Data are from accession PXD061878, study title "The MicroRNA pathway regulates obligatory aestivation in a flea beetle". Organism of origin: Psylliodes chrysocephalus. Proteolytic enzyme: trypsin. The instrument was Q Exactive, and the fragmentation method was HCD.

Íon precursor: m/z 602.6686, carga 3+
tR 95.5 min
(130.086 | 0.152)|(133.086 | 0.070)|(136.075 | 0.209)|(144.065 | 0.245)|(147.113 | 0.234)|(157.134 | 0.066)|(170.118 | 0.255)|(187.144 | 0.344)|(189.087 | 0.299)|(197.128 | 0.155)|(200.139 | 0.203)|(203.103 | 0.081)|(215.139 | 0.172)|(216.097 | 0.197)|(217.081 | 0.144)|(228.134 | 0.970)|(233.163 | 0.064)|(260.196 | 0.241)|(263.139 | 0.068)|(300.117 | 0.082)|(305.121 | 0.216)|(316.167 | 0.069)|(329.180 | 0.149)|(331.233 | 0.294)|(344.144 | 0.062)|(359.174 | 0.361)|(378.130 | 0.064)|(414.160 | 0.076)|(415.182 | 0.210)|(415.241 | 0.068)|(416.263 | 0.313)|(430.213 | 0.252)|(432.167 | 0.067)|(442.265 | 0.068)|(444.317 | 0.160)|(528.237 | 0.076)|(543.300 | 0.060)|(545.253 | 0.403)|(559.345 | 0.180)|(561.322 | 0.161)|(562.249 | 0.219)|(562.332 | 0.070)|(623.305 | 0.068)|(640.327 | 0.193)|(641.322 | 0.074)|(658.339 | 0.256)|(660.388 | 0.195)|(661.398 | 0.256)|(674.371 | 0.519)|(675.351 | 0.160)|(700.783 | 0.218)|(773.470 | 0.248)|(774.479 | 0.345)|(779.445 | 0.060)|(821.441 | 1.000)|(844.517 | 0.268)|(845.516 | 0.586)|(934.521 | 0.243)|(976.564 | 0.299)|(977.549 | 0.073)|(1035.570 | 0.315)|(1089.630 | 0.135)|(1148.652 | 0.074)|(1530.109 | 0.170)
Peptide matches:
1. DTTNLLITLFDDLAIK (secure, 99%)
PTMs: none
Monoisotopic mass: 1804.9822 Da
Precursor mass error: +1.0 ppm
Explained intensity: 40%
Bond coverage: 13 of 15
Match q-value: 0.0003
Species: Psylliodes chrysocephalus
Fragment assignments: 130.086 y1-NH3+; 147.113 y1+; 189.087 a2+; 217.081 b2+; 260.196 y2+; 300.117 b3-H2O+; 329.180 internal TNL; 331.233 y3+; 344.144 internal DDL; 378.130 internal FDD; 414.160 b4-H2O+; 415.182 internal DDLA; 432.167 b4+; 442.265 internal TNLL; 444.317 y4+; 545.253 b5+; 559.345 y5+; 640.327 b6-H2O+; 658.339 b6+; 674.371 y6+; 821.441 y7+; 934.521 y8+; 1035.570 y9+; 1148.652 y10+